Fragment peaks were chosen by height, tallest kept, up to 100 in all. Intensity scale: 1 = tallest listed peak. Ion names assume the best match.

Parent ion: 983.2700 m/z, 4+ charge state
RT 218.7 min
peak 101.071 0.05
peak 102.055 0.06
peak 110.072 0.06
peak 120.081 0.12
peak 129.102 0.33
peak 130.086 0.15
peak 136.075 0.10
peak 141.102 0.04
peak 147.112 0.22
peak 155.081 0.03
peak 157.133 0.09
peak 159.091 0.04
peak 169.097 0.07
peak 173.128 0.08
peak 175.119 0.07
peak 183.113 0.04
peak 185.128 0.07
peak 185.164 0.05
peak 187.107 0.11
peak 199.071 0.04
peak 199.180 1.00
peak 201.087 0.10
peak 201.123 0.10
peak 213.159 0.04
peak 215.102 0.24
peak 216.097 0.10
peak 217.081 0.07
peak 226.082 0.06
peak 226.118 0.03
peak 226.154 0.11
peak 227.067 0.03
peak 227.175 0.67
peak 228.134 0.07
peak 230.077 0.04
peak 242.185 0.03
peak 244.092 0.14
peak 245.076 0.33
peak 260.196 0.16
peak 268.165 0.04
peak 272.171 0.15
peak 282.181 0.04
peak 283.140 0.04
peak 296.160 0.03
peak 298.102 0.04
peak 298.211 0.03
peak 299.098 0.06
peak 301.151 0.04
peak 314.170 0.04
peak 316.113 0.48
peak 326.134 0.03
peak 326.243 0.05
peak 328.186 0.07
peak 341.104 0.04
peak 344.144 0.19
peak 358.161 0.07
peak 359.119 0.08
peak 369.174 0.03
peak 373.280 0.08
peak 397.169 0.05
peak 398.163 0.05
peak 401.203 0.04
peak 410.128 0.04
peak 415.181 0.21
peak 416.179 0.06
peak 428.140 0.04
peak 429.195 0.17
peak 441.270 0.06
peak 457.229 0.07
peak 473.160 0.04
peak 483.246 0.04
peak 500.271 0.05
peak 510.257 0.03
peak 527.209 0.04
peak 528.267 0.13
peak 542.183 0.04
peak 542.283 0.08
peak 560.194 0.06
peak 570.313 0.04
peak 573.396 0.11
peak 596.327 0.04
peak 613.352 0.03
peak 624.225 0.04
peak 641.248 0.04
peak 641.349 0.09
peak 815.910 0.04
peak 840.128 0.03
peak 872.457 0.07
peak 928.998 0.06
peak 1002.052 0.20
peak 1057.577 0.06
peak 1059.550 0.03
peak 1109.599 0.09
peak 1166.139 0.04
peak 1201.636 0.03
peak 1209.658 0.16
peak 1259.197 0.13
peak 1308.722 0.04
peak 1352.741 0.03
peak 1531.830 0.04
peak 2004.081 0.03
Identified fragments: 147.112 y1 | 260.196 y2 | 373.280 y3 | 573.396 y5 | 1002.052 y17²⁺ | 1109.599 y19²⁺ | 1166.139 y20²⁺ | 1209.658 y21²⁺ | 1259.197 y22²⁺ | 1308.722 y23²⁺ | 227.175 b2 | 326.243 b3 | 441.270 b4 | 570.313 b5 | 641.349 b6 | 129.102 y1-H2O | 130.086 y1-NH3 | 242.185 y2-H2O | 1057.577 y18-NH3²⁺ | 199.180 a2 | 613.352 a6 | 283.140 int NSV-H2O | 296.160 int EAI-H2O | 298.102 int DEA-H2O | 301.151 int NSV | 314.170 int EAI | 316.113 int DEA | 326.134 int VDE-H2O | 328.186 int IVD | 344.144 int VDE | 358.161 int DEL | 359.119 int NED | 415.181 int VDEA | 416.179 int DNSV | 429.195 int DEAI | 457.229 int IVDE | 473.160 int NEDN | 101.071 imm Q | 102.055 imm E | 120.081 imm F
Interpretation: LIVDEAINEDNSVVSLSQPKMDELQLFRGDTVLLK selected as M+1
Match probability: 0.80
Runners-up: anything else (0.20)
Neutral mass: 3929.051 Da (M+1 peak)

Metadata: Sample organism: Homo sapiens. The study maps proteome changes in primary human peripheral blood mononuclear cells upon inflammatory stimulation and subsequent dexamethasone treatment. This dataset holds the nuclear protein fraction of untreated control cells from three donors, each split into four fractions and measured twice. Experimental condition: material: peripheral blood mononuclear cells; treatment: untreated control; extract: nuclear proteins; method: Q Exactive LC-MS/MS. Proteolytic enzyme: trypsin. These are HCD spectra.